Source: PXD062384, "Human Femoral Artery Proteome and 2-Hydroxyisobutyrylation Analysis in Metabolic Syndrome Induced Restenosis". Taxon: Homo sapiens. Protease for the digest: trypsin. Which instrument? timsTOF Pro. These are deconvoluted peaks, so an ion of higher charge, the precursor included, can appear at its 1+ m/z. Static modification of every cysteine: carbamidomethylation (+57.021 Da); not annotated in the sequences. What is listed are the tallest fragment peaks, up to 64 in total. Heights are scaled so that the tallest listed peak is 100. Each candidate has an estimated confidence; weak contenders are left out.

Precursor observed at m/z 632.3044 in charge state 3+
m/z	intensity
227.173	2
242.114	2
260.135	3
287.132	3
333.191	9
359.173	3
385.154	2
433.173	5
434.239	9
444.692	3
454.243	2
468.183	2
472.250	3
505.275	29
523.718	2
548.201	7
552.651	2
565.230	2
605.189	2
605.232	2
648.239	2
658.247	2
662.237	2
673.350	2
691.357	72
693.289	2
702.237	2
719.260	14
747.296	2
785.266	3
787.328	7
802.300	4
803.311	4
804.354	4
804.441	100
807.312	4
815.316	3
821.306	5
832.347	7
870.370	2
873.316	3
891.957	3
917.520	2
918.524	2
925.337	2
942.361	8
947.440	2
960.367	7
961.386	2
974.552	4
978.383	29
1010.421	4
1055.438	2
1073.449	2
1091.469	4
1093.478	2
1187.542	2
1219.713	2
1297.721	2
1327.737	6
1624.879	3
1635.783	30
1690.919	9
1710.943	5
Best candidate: ASTPN[Deamidated]GYDNGIIWATWK
Match confidence: fairly high
Lower-ranked matches: ASTPNGYDN[Deamidated]GIIWATWK - very low
Localization is not certain.
Modified residues: deamidation on N5; Chemical formula: C87H123N21O27; Mass error: +0.9 ppm; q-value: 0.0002; Stretches of unproven order: A1-T3, P4-D8, W16-K17
Explained peaks under the best match: {"804.441": "y6", "691.357": "y5", "1635.783": "y14", "505.275": "y4", "978.383": "b10", "434.239": "y3", "333.191": "y2", "548.201": "PN[Deamidated]GYD internal", "960.367": "b10-H2O", "433.173": "PN[Deamidated]GY internal", "974.552": "y8", "807.312": "b8", "1091.469": "b11", "359.173": "WAT internal", "242.114": "b3-H2O", "1073.449": "b11-H2O", "1187.542": "b12-NH3", "917.520": "y7", "673.350": "y5-H2O"}